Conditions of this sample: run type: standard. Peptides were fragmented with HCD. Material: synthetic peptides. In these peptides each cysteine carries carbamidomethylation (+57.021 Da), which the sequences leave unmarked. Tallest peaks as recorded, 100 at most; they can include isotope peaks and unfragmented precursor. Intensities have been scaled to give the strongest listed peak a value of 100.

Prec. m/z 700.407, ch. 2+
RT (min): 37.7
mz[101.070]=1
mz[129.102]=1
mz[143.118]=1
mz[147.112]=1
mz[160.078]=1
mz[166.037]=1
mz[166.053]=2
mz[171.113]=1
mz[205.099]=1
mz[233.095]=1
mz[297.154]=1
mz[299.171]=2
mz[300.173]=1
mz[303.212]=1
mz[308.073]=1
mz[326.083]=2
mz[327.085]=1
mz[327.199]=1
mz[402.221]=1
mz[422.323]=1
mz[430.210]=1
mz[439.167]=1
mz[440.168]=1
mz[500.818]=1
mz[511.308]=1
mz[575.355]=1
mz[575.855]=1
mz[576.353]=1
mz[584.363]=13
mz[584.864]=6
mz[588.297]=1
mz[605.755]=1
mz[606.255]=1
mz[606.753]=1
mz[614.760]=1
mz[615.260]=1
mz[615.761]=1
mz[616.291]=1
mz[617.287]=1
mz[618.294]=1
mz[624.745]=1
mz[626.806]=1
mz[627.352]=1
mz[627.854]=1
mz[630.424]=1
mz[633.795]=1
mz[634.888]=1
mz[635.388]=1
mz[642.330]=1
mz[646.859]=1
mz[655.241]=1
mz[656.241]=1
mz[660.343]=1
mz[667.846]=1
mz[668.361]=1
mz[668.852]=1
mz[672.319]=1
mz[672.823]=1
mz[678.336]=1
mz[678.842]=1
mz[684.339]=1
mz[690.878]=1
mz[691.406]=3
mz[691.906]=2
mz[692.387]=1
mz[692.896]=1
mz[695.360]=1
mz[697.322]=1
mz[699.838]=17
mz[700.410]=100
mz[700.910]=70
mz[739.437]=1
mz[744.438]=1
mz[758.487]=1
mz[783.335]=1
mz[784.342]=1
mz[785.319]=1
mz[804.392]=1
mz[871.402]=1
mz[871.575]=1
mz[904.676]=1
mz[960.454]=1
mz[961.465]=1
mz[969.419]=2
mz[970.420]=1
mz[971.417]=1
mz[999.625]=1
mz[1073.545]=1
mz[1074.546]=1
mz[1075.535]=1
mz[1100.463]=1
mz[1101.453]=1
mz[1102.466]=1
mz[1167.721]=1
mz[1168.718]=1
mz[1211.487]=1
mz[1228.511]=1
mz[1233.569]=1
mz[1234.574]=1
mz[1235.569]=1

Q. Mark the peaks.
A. 147.112 y1+, 303.212 y2+, 630.424 y5+, 758.487 y6+, 871.575 y7+, 999.625 y8+, 1167.721 y10+, 584.363 y10++, 634.888 y11++, 233.095 b2+, 642.330 b6+, 627.352 b11++, 129.102 y1-H2O+, 575.355 y10-H2O++, 575.855 y10-NH3++, 205.099 a2+, 691.406 prec-H2O++, 700.410 prec++, 297.154 int(PAQ), 101.070 immonium Q, 576.353 y10-NH3++ 13C, 584.864 y10++ 13C, 627.854 b11++ 13C, 635.388 y11++ 13C, 691.906 prec-H2O++ 13C, 700.910 prec++ 13C, 1168.718 y10+ 13C

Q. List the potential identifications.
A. MTPAQIQTLLRK [confident]

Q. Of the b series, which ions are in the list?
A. b2, b6 and b11.

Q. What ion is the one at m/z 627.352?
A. m/z: 627.352 | Ion: b11++ | Description: the first 11 residues (MTPAQIQTLLR), charge 2+

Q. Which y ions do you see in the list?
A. y1, y2, y5, y6, y7, y8, y10 and y11.